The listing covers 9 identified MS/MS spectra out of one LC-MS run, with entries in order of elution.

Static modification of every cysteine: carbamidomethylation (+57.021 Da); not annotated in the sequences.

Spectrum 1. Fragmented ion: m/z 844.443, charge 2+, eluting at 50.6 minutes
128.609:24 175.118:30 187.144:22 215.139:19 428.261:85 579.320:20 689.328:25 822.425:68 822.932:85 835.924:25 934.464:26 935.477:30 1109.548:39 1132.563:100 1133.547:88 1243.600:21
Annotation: 175.118 -> y1; 187.144 -> a2; 215.139 -> b2; 428.261 -> b4; 579.320 -> y5; 835.924 -> parent-NH3++; 934.464 -> y8; 1109.548 -> b10; 1132.563 -> y10; 1243.600 -> y11-NH3
Candidate: TIGRQPTPEEFISGR (prob. 90%)

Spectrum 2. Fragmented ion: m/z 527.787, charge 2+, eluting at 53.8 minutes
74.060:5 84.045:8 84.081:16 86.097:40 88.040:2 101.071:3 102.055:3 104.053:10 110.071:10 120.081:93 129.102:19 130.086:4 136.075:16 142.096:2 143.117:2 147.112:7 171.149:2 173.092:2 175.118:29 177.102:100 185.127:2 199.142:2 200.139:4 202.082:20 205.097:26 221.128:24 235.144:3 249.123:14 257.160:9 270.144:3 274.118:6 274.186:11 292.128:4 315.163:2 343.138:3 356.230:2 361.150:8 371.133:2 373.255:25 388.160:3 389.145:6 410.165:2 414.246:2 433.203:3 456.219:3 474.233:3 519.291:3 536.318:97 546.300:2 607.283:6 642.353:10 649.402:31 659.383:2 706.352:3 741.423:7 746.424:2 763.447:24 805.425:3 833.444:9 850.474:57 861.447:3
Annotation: 86.097 -> immonium L/I; 120.081 -> immonium F; 136.075 -> immonium Y; 171.149 -> internal VV-CO; 175.118 -> y1; 177.102 -> a2; 199.142 -> internal VV; 202.082 -> internal SN; 205.097 -> b2; 257.160 -> y2-NH3; 274.118 -> b3-H2O; 274.186 -> y2; 292.128 -> b3; 315.163 -> internal SNI; 356.230 -> y3-NH3; 373.255 -> y3; 388.160 -> b4-H2O; 389.145 -> b4-NH3; 519.291 -> y4-NH3; 536.318 -> y4; 649.402 -> y5; 746.424 -> y6-NH3; 763.447 -> y6; 833.444 -> y7-NH3; 850.474 -> y7
Candidate: GFSNIYVVR (prob. 99%)

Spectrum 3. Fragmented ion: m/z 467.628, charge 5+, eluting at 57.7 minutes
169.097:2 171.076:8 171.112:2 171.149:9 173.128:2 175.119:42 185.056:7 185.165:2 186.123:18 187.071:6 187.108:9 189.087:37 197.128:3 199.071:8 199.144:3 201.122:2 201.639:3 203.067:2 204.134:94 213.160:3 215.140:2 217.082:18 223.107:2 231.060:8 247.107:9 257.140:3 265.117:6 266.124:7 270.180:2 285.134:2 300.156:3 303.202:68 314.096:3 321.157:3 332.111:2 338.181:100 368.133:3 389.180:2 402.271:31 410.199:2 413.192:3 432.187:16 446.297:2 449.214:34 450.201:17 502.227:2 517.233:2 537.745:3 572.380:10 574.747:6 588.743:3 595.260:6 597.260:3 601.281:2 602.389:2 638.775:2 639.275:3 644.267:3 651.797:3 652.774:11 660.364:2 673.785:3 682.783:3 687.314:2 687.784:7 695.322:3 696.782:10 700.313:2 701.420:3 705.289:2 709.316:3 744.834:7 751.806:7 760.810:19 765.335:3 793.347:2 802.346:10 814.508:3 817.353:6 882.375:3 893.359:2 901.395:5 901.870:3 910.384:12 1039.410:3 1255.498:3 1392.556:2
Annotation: 171.112 -> internal GL; 171.149 -> internal VV-CO; 185.165 -> internal LV-CO; 186.123 -> y2-H2O; 187.071 -> internal DA; 187.108 -> y2-NH3; 189.087 -> a2; 199.071 -> b2-H2O; 199.144 -> internal VV; 201.639 -> y4++; 203.067 -> internal DD-CO; 204.134 -> y2; 213.160 -> internal LV; 217.082 -> b2; 231.060 -> internal DD; 257.140 -> internal FH-CO; 266.124 -> internal HQ; 270.180 -> internal GLV; 285.134 -> internal FH; 300.156 -> internal IEG; 303.202 -> y3; 314.096 -> b3-H2O; 332.111 -> b3; 402.271 -> y4; 413.192 -> internal HQF; 572.380 -> y6; 696.782 -> b12++; 701.420 -> y7; 751.806 -> b13-H2O++; 760.810 -> b13++; 814.508 -> y8; 817.353 -> b14++; 901.870 -> b16-NH3++; 910.384 -> b16++; 1255.498 -> b11; 1392.556 -> b12
Candidate: DTDDATHSHQFHQIEGLVVGK (prob. 99%)

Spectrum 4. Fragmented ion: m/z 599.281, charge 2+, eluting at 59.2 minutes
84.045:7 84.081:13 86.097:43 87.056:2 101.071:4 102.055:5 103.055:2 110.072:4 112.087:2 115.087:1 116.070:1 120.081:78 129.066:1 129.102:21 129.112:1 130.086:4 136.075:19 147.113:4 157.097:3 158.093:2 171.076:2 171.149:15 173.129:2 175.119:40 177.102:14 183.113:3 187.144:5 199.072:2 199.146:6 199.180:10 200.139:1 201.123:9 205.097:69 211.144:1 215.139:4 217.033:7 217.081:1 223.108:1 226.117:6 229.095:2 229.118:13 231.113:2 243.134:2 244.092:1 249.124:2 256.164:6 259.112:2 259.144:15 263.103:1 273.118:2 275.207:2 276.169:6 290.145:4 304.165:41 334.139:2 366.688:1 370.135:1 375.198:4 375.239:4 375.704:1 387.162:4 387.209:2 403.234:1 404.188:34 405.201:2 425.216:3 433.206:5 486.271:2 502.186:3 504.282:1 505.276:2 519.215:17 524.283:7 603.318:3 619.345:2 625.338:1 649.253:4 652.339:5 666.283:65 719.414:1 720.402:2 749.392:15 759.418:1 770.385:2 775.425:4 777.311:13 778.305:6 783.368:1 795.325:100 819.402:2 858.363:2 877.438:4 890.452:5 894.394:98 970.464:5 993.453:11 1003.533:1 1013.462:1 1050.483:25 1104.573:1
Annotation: 84.045 -> immonium E-H2O; 87.056 -> immonium N; 102.055 -> immonium E; 112.087 -> immonium R-NH3; 120.081 -> immonium F; 129.102 -> internal GV-CO; 129.112 -> immonium R; 157.097 -> internal GV; 158.093 -> y1-NH3; 171.149 -> internal VV-CO; 175.119 -> y1; 177.102 -> a2; 199.146 -> internal VV; 201.123 -> internal VE-CO; 205.097 -> b2; 229.118 -> internal VE; 256.164 -> internal GVV; 263.103 -> internal FD; 273.118 -> y2-NH3; 276.169 -> a3; 290.145 -> y2; 304.165 -> b3; 375.239 -> a4; 387.162 -> y3-NH3; 403.234 -> b4; 404.188 -> y3; 502.186 -> y4-NH3; 519.215 -> y4; 649.253 -> y5-NH3; 666.283 -> y5; 777.311 -> y6-H2O; 778.305 -> y6-NH3; 795.325 -> y6; 894.394 -> y7; 993.453 -> y8; 1050.483 -> y9
Candidate: FGVVEFDNDR (prob. 99%)

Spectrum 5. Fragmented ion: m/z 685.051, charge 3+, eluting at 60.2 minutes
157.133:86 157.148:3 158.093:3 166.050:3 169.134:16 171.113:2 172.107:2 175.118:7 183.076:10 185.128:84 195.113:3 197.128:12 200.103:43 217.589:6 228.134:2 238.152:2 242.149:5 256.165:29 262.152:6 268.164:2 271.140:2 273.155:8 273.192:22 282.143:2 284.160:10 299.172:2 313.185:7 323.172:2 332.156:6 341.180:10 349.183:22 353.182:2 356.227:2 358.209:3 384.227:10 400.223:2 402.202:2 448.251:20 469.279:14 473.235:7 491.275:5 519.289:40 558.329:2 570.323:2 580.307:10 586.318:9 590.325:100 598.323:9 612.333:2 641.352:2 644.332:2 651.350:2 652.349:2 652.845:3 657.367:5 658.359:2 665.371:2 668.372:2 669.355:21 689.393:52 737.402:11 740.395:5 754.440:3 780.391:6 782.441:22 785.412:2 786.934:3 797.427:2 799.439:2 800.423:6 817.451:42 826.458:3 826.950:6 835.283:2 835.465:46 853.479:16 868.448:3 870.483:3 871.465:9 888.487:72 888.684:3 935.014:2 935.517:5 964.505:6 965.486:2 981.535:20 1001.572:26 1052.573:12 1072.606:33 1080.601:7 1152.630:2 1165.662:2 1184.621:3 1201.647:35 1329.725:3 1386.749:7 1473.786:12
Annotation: 157.133 -> a2; 158.093 -> y1-NH3; 169.134 -> internal PV-CO; 171.113 -> internal VA; 172.107 -> internal AQ-CO; 175.118 -> y1; 185.128 -> b2; 197.128 -> internal PV; 200.103 -> internal AQ; 228.134 -> internal QV; 238.152 -> b3-H2O; 242.149 -> internal VAA; 256.165 -> b3; 262.152 -> y2; 273.155 -> internal SGK; 284.160 -> internal PVS; 299.172 -> internal AQV; 313.185 -> internal IAQ; 332.156 -> y3-NH3; 341.180 -> internal PVSG; 349.183 -> y3; 356.227 -> a4; 384.227 -> b4; 400.223 -> y8-H2O++; 448.251 -> y4; 469.279 -> internal PVSGK; 491.275 -> b10++; 519.289 -> y5; 590.325 -> y6; 598.323 -> internal PVSGKE; 665.371 -> y13++; 689.393 -> y7; 737.402 -> y15++; 786.934 -> y16++; 799.439 -> y8-H2O; 800.423 -> y8-NH3; 817.451 -> y8; 826.458 -> y17-H2O++; 826.950 -> y17-NH3++; 835.465 -> y17++; 870.483 -> y9-H2O; 871.465 -> y9-NH3; 888.487 -> y9; 935.014 -> y19++; 935.517 -> y19++ isotope; 964.505 -> b10-NH3; 981.535 -> b10; 1001.572 -> y10; 1052.573 -> b11; 1072.606 -> y11; 1165.662 -> b12; 1184.621 -> y12-NH3; 1201.647 -> y12; 1473.786 -> y15
Candidate: AIAQPVSGKEAIAQVAAVSSR (prob. 99%)

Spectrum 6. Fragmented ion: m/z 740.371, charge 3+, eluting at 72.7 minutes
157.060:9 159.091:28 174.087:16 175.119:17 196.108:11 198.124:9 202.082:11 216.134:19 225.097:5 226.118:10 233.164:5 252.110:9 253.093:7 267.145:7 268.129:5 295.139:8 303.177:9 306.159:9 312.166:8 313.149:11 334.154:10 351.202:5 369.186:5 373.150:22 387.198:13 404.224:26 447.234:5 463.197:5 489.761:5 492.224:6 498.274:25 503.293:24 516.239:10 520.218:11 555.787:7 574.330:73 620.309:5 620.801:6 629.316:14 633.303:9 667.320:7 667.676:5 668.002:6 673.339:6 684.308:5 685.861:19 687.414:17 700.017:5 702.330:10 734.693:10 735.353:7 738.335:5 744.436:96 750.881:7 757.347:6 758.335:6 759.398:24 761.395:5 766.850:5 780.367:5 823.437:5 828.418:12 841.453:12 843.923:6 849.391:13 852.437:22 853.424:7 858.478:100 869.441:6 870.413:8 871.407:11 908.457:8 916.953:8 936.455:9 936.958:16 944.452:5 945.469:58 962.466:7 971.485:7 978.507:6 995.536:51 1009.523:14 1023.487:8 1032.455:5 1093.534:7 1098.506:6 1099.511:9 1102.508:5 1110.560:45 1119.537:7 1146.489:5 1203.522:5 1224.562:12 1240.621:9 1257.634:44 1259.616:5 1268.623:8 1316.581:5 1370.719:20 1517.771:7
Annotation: 159.091 -> immonium W; 174.087 -> a2; 175.119 -> y1; 198.124 -> internal SK-H2O; 202.082 -> b2; 216.134 -> internal SK; 225.097 -> internal DH-CO; 252.110 -> internal HN; 253.093 -> internal DH; 303.177 -> y3; 306.159 -> internal WF-CO; 312.166 -> b3-H2O; 313.149 -> b3-NH3; 334.154 -> internal WF; 369.186 -> b4-H2O; 373.150 -> internal GEW; 387.198 -> b4; 404.224 -> y4; 463.197 -> internal EWF; 489.761 -> y10-NH3++; 498.274 -> y10++; 503.293 -> y5; 516.239 -> b5; 520.218 -> internal GEWF; 555.787 -> y11++; 574.330 -> y6; 620.309 -> y12-H2O++; 620.801 -> y12-NH3++; 629.316 -> y12++; 684.308 -> b6-H2O; 685.861 -> y13++; 687.414 -> y7; 702.330 -> b6; 734.693 -> parent-NH3+++; 738.335 -> b12++; 744.436 -> y8; 750.881 -> y14-NH3++; 758.335 -> b13-NH3++; 759.398 -> y14++; 766.850 -> b13++; 841.453 -> y9-NH3; 843.923 -> y15-NH3++; 849.391 -> b7; 852.437 -> y15++; 858.478 -> y9; 916.953 -> y16++; 936.455 -> y17-H2O++; 936.958 -> y17-NH3++; 944.452 -> b8-H2O; 945.469 -> y17++; 962.466 -> b8; 978.507 -> y10-NH3; 995.536 -> y10; 1009.523 -> y18++; 1093.534 -> y11-NH3; 1110.560 -> y11; 1224.562 -> b10; 1240.621 -> y12-NH3; 1257.634 -> y12; 1370.719 -> y13; 1517.771 -> y14
Candidate: NSKGEWFLFDHNGIAVTGAR (prob. 99%)

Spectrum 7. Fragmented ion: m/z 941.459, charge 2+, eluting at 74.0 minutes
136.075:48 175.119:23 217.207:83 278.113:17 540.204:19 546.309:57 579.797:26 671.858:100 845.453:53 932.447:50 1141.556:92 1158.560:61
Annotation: 136.075 -> immonium Y; 175.119 -> y1; 278.113 -> b3; 540.204 -> b5; 546.309 -> y4; 579.797 -> y10++; 671.858 -> y12++; 845.453 -> y7; 932.447 -> parent-H2O++; 1141.556 -> y10-NH3
Candidate: GGYFDLAPTDLADNTRR (prob. 90%)

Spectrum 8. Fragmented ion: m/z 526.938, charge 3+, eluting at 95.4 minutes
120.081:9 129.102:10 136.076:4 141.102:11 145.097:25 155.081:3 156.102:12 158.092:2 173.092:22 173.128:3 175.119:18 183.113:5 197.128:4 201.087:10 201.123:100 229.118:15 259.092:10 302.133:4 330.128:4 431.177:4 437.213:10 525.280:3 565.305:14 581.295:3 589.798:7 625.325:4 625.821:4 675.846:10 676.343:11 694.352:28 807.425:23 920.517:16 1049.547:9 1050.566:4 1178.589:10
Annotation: 120.081 -> immonium F; 145.097 -> internal TA-CO; 155.081 -> internal TA-H2O; 158.092 -> y1-NH3; 173.092 -> internal TA; 175.119 -> y1; 201.087 -> internal AE; 201.123 -> a2; 229.118 -> b2; 259.092 -> internal EE; 302.133 -> internal TAE; 330.128 -> internal AEE; 431.177 -> internal TAEE; 437.213 -> y3; 525.280 -> y8++; 565.305 -> y4; 581.295 -> y9-NH3++; 589.798 -> y9++; 625.325 -> y10++; 625.821 -> y10++ isotope; 675.846 -> y11++; 676.343 -> y5-H2O; 694.352 -> y5; 807.425 -> y6; 920.517 -> y7; 1049.547 -> y8; 1178.589 -> y9
Candidate: DITAEELLEKFDR (prob. 99%)

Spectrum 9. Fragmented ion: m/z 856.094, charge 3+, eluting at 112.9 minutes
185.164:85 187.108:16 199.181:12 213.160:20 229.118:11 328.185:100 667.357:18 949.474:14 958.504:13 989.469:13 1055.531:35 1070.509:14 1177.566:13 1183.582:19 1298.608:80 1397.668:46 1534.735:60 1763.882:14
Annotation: 185.164 -> a2; 213.160 -> b2; 229.118 -> internal ID; 328.185 -> b3; 667.357 -> y5; 1055.531 -> y9; 1070.509 -> y19++; 1177.566 -> y21++; 1183.582 -> y10; 1298.608 -> y11; 1397.668 -> y12; 1534.735 -> y13; 1763.882 -> y15
Candidate: VIDVYAAATQHVDQGMSLTLFMR (prob. 90%)

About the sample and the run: Sampled organism(s): Streptococcus mutans serotype C. Recorded for this sample: material: cytoplasmic membrane; medium: Terleckyj defined medium; genotype: srtA deletion. Proteins were cut into peptides with trypsin. Instrument of acquisition: Q Exactive HF.